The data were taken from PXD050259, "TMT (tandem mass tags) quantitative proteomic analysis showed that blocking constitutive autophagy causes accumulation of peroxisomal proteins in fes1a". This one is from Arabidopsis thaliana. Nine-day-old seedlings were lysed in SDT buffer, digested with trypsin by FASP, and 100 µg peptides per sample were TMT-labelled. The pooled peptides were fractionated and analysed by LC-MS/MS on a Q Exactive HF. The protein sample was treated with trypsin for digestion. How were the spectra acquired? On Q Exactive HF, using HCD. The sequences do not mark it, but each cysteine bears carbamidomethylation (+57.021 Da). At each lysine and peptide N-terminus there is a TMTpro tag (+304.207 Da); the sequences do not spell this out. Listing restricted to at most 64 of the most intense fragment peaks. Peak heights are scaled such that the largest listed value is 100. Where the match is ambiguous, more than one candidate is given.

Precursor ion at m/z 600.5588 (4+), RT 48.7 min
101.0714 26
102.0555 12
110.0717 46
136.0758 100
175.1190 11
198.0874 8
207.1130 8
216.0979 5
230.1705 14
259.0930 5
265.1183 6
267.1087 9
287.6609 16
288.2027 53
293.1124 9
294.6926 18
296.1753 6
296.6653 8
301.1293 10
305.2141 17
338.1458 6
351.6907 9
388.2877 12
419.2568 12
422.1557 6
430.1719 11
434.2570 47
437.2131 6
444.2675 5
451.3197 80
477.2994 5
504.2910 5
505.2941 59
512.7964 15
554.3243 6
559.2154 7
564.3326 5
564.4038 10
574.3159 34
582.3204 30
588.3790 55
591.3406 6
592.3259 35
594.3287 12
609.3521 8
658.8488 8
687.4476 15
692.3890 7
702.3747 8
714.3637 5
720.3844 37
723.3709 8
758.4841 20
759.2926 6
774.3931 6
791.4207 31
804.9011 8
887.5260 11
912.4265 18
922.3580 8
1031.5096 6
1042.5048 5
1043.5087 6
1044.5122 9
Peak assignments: immonium Q (101.07), immonium E (102.06), immonium H (110.07), immonium Y (136.08), internal SQ-H2O (198.09), internal SQ (216.10), internal EE (259.09), internal YE-CO (265.12), internal HE (267.11), internal YE (293.11), y2²⁺ (294.69), internal YH (301.13), tag ion (305.21), internal HEA (338.15), internal YEE (422.16), internal EYH (430.17), b1 (434.26), internal HEAV (437.21), y5²⁺ (444.27), y1 (451.32), a2 (477.30), b2 (505.29), y6²⁺ (512.80), internal EEYH (559.22), a3 (564.33), b3-H2O (574.32), y2 (588.38), b3 (592.33), y7²⁺ (594.33), y8²⁺ (658.85), y3 (687.45), a4 (692.39), b4-H2O (702.37), y9-H2O²⁺ (714.36), b4 (720.38), y9²⁺ (723.37), y4 (758.48), b5-NH3 (774.39), b5 (791.42), y10²⁺ (804.90), y5 (887.53)
Sequences that fit:
* EASQAYEEYHEAVHK: confident, 99%
PTMs: only the fixed ones; Calculated mass: 2398.2050 Da; Matched intensity: 75%; Backbone bonds with an ion: 14 of 14; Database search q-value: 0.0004; Order not shown by the fragments: none